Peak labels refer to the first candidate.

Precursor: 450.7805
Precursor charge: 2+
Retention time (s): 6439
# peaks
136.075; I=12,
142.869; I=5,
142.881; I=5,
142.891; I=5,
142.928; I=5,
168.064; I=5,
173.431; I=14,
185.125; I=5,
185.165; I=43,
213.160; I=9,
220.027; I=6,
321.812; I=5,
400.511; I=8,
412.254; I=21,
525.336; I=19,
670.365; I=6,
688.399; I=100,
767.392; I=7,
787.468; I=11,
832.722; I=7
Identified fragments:
185.125,y1
412.254,y3
525.336,y4
688.399,y5
787.468,y6
213.160,b2
185.165,a2
136.075,imm Y
Proposed peptide: LVYILNR(+10) [very strong]
Modifications: a heavy SILAC label on R7
Elemental formula: C36[13C]6H71N7[15N]4O10
Monoisotopic mass: 899.5468 Da
Explained intensity: 74%
Cleavages seen: 5 of 6
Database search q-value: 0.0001
Protein match: Splicing factor 3B subunit 3 (SF3B3, Q15393)
Species: Homo sapiens
Precursor neutral mass: 899.546 Da

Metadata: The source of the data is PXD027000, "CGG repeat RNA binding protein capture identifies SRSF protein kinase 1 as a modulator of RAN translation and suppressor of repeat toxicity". The sample was prepared from Homo sapiens. Recorded for this sample: strain: HEK293T; material: cells; extract: FLAG pull-down of PP7-tagged RNA. Cleavage enzyme: trypsin. The spectra come from Orbitrap Fusion, and fragmentation was by HCD.